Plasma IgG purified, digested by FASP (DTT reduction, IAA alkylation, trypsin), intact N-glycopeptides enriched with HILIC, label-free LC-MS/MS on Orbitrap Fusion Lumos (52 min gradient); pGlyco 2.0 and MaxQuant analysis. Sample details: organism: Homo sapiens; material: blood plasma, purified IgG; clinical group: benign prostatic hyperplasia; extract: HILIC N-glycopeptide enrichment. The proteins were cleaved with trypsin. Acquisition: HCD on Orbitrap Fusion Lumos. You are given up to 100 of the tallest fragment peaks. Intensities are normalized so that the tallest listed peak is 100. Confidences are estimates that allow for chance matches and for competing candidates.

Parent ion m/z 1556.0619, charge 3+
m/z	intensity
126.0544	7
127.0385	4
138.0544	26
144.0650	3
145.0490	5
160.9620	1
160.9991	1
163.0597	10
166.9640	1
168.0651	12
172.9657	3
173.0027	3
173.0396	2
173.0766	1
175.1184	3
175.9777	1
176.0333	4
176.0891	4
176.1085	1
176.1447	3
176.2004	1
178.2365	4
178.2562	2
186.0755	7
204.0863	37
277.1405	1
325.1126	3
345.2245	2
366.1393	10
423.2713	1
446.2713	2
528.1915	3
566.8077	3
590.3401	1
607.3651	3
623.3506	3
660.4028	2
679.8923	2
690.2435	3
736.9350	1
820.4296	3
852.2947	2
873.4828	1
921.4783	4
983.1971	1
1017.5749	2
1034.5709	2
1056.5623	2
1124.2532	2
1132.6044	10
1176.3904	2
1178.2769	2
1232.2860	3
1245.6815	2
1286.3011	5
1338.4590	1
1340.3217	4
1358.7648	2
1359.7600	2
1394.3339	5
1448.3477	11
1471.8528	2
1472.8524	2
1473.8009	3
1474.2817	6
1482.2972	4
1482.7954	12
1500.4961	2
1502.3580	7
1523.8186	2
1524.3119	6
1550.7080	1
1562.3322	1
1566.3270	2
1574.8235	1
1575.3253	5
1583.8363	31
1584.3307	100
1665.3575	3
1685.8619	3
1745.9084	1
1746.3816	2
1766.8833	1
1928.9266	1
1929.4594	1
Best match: LSLHRPALEDLLLGSEAN(HexNAc2Hex8)LTC(cam)TLTGLR
Reliability: very likely, 90%
PTMs: an N-glycan of composition HexNAc2Hex8 on N18 and carbamidomethylation on C21 | Formula: C192H325N39O91S | Calculated mass: 4665.1723 Da | Explained intensity: 65% | Cleavages seen: 13 of 26 | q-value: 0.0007 | Measured neutral mass: 4665.164 Da
Fragment annotation: y1 at 175.1184 | y3 at 345.2245 | y4 at 446.2713 | y6 at 660.4028 | y7 at 820.4296 | y8 at 921.4783 | y9 at 1034.5709 | b5 at 607.3651 | b9 at 1017.5749 | b10 at 1132.6044 | b10++ at 566.8077 | b11 at 1245.6815 | b11++ at 623.3506 | b12 at 1358.7648 | b12++ at 679.8923 | b13 at 1471.8528 | b5-NH3 at 590.3401 | HexNAc fragment oxonium at 138.0544 | HexNAc fragment oxonium at 144.0650 | HexNAc-2H2O oxonium at 168.0651 | HexNAc-H2O oxonium at 186.0755 | HexNAc oxonium at 204.0863 | HexHexNAc oxonium at 366.1393 | Hex2HexNAc oxonium at 528.1915 | Y0++ at 1482.2972 | Y1++ at 1583.8363 | b12 M+1 at 1359.7600 | b13 M+1 at 1472.8524 | Y0++ M+1 at 1482.7954 | Y1++ M+1 at 1584.3307